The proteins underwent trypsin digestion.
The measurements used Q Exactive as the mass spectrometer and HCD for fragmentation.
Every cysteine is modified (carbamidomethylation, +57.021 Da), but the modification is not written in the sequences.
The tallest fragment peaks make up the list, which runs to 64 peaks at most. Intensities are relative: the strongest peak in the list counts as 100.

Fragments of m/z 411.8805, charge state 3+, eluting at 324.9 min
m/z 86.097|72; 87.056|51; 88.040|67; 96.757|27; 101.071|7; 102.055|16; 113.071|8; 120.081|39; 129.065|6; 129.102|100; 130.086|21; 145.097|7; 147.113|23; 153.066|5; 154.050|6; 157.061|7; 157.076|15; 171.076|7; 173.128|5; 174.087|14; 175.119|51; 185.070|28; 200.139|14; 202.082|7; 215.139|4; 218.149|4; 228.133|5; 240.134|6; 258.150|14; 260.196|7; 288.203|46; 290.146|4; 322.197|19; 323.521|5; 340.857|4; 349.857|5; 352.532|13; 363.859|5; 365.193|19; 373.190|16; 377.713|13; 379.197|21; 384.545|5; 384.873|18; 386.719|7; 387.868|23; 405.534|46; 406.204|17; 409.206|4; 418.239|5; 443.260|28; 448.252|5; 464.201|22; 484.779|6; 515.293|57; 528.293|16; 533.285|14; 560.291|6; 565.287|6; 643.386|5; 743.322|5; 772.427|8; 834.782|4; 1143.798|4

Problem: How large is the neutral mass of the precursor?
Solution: Computed: 1232.620 Da. Method: (m/z − 1.00728) × 3.

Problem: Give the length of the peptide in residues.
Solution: Residue count: 10.

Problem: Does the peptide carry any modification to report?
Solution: Yes, namely oxidation on M3.

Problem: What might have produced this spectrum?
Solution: NSM[Oxidation]LEKPKDR
Chance of being right: 0.99

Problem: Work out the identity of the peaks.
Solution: [(86.097, "imm. L/I"), (87.056, "a1"), (88.040, "imm. D"), (102.055, "imm. E"), (174.087, "a2"), (175.119, "y1"), (202.082, "b2"), (258.150, "y4++"), (290.146, "y2"), (322.197, "y5++"), (377.713, "y6-H2O++"), (386.719, "y6++"), (406.204, "parent-NH3+++"), (418.239, "y3"), (443.260, "y7++"), (515.293, "y4"), (528.293, "y9-CH4SO++"), (560.291, "y9++"), (643.386, "y5"), (772.427, "y6")]

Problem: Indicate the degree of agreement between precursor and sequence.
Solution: A theoretical m/z of 411.8801 puts the error at +1.1 ppm.

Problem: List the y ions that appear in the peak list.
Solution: y1, y2, y3, y4, y5, y6, y7 and y9.

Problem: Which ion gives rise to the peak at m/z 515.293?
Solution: m/z 515.293 = y4; the last 4 residues (PKDR), charge 1+.

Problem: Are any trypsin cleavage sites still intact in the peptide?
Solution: Number missed: 1, directly after K8.